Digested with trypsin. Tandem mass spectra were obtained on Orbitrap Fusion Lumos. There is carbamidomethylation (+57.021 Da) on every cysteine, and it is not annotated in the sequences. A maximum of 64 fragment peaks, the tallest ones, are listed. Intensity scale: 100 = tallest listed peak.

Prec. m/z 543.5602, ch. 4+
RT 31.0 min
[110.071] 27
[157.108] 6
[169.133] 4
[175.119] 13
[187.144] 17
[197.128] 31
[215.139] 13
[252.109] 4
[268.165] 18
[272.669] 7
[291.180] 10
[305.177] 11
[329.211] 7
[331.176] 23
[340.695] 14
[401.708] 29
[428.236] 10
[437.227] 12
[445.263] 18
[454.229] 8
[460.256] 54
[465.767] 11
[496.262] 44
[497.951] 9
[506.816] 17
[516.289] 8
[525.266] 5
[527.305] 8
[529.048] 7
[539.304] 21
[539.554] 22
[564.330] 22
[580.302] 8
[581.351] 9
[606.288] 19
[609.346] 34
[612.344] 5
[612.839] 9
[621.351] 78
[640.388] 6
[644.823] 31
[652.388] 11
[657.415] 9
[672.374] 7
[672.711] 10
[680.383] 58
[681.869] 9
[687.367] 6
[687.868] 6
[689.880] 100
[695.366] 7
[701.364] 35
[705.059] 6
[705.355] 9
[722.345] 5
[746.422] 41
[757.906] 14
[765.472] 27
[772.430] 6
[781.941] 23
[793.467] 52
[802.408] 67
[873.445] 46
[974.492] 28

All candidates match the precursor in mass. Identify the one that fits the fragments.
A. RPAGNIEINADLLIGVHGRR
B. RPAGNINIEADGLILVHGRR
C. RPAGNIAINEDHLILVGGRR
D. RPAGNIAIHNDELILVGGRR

It is D, RPAGNIAIHNDELILVGGRR. Match counts for b and y ions: 6 for A, 6 for B, 20 for C and 25 for D.

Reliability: 0.99
Fragment ions: imm H (110.071) | y1-H2O (157.108) | y1 (175.119) | int HN (252.109) | y5(2+) (272.669) | b6(2+) (305.177) | y6(2+) (329.211) | b7(2+) (340.695) | y4-NH3 (428.236) | y4 (445.263) | y12(3+) (460.256) | b9(2+) (465.767) | b5 (496.262) | y13(3+) (497.951) | y9(2+) (506.816) | y5-NH3 (527.305) | prec-NH3(4+) (539.304) | prec-NH3(4+) iso1 (539.554) | y10(2+) (564.330) | b11(2+) (580.302) | a6 (581.351) | b6 (609.346) | y11-H2O(2+) (612.344) | y11-NH3(2+) (612.839) | y11(2+) (621.351) | y6-NH3 (640.388) | b12(2+) (644.823) | a7 (652.388) | y6 (657.415) | y19(3+) (672.374) | y19(3+) iso1 (672.711) | b7 (680.383) | y12(2+) (689.880) | b13(2+) (701.364) | y13(2+) (746.422) | b14(2+) (757.906) | a8 (765.472) | y14(2+) (781.941) | b8 (793.467)